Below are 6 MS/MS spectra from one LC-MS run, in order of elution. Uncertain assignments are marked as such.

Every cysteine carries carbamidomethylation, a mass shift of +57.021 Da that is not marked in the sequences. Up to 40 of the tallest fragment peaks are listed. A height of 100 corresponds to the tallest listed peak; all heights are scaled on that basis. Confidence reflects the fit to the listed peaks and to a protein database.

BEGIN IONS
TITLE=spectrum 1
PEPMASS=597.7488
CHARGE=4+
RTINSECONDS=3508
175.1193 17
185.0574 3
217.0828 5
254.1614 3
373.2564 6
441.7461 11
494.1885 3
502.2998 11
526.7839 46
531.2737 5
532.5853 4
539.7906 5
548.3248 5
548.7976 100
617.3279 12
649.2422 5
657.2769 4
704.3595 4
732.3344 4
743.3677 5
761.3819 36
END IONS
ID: DRKNS(ph)DSNDNANSEGSDEVVR
Reliability: about even, 45%
Alternatives: DRKNSDS(ph)NDNANSEGSDEVVR, about even, 40%
Same sequence; the site is what is uncertain.
Species: Caenorhabditis elegans | Precursor neutral mass: 2386.966 Da
Interpreted peaks (best match): y1 = 175.1193; y3 = 373.2564; y4 = 502.2998; y5 = 617.3279; b11^2 = 649.2422; b12-H3PO4^2 = 657.2769; y6 = 704.3595; y7-H2O = 743.3677; y7 = 761.3819

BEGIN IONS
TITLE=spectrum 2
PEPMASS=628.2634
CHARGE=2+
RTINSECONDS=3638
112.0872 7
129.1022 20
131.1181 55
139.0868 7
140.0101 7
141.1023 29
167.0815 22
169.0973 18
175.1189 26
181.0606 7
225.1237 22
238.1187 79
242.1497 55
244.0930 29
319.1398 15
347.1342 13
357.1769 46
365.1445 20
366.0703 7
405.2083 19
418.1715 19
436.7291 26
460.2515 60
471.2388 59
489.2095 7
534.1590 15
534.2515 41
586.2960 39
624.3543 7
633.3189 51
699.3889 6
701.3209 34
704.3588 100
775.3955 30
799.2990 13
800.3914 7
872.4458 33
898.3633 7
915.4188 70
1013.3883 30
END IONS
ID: ESS(ph)PAAVETER
Reliability: highly likely, 95%
Alternatives: ES(ph)SPAAVETER, less likely, 5%
Same sequence; the site is what is uncertain.
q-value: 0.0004 | Species: Caenorhabditis elegans | Precursor neutral mass: 1254.512 Da
Interpreted peaks (best match): Imm-R-NH3 = 112.0872; y1 = 175.1189; int AAV = 242.1497; b3-H2O = 366.0703; y3 = 405.2083; y8^2 = 436.7291; y9-H3PO4^2 = 471.2388; b5-H2O = 534.1590; y4 = 534.2515; y5 = 633.3189; y6 = 704.3588; y7 = 775.3955; y8 = 872.4458

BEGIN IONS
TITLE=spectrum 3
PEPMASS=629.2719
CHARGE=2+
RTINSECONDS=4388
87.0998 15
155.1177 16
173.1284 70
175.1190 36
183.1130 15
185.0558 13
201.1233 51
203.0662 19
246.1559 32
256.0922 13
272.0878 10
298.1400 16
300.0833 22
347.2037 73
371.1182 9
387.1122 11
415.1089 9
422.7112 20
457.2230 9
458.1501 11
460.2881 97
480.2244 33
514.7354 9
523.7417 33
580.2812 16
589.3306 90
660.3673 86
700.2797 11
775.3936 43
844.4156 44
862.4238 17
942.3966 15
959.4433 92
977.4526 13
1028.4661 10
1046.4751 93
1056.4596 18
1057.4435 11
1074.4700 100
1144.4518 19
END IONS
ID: LSDS(ph)DAELTAR
Reliability: almost certain, 99%
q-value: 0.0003 | Species: Caenorhabditis elegans | Precursor neutral mass: 1256.529 Da
Interpreted peaks: a2 = 173.1284; y1 = 175.1190; b2-H2O = 183.1130; int SD-H2O = 185.0558; b2 = 201.1233; int SD = 203.0662; y2 = 246.1559; b3-H2O = 298.1400; y3 = 347.2037; y8-H3PO4^2 = 422.7112; y4 = 460.2881; y9-H3PO4^2 = 480.2244; y10-H3PO4^2 = 523.7417; p-H3PO4^2 = 580.2812; y5 = 589.3306; y6 = 660.3673; b7-H3PO4 = 700.2797; y7 = 775.3936; y8-H3PO4 = 844.4156; y8 = 942.3966; y9-H3PO4 = 959.4433; y10-H3PO4 = 1046.4751; y10 = 1144.4518

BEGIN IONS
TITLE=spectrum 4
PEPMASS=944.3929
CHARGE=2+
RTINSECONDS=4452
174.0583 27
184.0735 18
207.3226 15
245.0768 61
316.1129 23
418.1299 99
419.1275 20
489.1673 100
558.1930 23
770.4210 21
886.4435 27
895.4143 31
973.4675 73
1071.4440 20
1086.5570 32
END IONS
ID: (ac)-MEDASQLSNS(ph)QNDKAK
Reliability: more likely than not, 80%
Alternatives: (ac)-MEDASQLS(ph)NSQNDKAK, less likely, 10%
Same sequence; the site is what is uncertain.
Species: Caenorhabditis elegans | Precursor neutral mass: 1886.771 Da
Interpreted peaks (best match): b1 = 174.0583; int ED = 245.0768; int EDA = 316.1129; b3 = 418.1299; b4 = 489.1673; b5-H2O = 558.1930; y8-H3PO4 = 886.4435; p-H3PO4^2 = 895.4143; y9-H3PO4 = 973.4675; y9 = 1071.4440; y10-H3PO4 = 1086.5570

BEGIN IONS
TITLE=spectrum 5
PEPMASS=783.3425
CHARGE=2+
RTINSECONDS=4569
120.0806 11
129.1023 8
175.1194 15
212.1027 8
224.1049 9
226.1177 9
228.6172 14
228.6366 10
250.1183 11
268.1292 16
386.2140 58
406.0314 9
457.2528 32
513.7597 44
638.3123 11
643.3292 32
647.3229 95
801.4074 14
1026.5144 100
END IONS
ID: SSS(ph)PTPQSAWAPNR
Reliability: more likely than not, 65%
Alternatives: SSSPT(ph)PQSAWAPNR, less likely, 30%
Same sequence; the site is what is uncertain.
Species: Caenorhabditis elegans | Precursor neutral mass: 1564.670 Da
Interpreted peaks (best match): y1 = 175.1194; int PN = 212.1027; int PQ = 226.1177; y3 = 386.2140; y4 = 457.2528; y9^2 = 513.7597; y5 = 643.3292; y12-H3PO4^2 = 647.3229; y7 = 801.4074; y9 = 1026.5144

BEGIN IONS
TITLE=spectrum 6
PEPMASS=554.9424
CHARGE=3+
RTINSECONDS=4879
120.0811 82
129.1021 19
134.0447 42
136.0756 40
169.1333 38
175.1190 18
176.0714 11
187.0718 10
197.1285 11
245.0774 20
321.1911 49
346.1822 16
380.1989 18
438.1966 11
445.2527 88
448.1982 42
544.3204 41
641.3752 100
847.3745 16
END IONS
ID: VHRVS(ph)ESFPVVGNR
Reliability: about even, 50%
Alternatives: VHRVSES(ph)FPVVGNR, less likely, 35%
Same sequence; the site is what is uncertain.
Species: Caenorhabditis elegans | Precursor neutral mass: 1661.805 Da
Interpreted peaks (best match): Imm-F = 120.0811; int PV-CO = 169.1333; y1 = 175.1190; int PV = 197.1285; y6^2 = 321.1911; y3 = 346.1822; b7^2 = 438.1966; y4 = 445.2527; y5 = 544.3204; y6 = 641.3752

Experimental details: This one is from Caenorhabditis elegans. Sample conditions: material: whole animals, neuronal proteins labelled by TurboID; genotype: pan-neuronal pkc-1(A160E) gain of function; pan-neuronal TurboID; time: young adult; extract: streptavidin-enriched proteins, phosphopeptides. Enzyme: trypsin. Mass spectrometer Q Exactive HF, fragmentation HCD.